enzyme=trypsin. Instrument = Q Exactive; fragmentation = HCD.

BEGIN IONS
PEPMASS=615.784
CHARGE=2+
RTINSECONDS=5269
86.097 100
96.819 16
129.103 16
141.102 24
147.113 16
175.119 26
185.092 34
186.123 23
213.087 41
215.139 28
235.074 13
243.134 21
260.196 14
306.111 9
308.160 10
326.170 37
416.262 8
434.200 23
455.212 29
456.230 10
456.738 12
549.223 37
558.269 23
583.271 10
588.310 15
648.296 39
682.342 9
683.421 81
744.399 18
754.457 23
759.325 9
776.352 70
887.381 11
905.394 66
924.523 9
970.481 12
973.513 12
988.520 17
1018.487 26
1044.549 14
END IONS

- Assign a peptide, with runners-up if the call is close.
  #1 DPLEQVDSGDR: very high

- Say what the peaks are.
  y1 175.119, y4 434.200, y5 549.223, y6 648.296, y7 776.352, y8 905.394, y9 1018.487, y10²⁺ 558.269, b2 213.087, b3 326.170, b4 455.212, b5 583.271, b6 682.342, y7-NH3 759.325, y8-H2O 887.381, b3-H2O 308.160, a2 185.092, internal-LE-CO 215.139, internal-LE 243.134, Imm-L/I 86.097

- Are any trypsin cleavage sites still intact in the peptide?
  Missed sites: 0.

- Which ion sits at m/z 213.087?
  Ion: b2. m/z: 213.087. Corresponds to the first 2 residues (DP), charge 1+.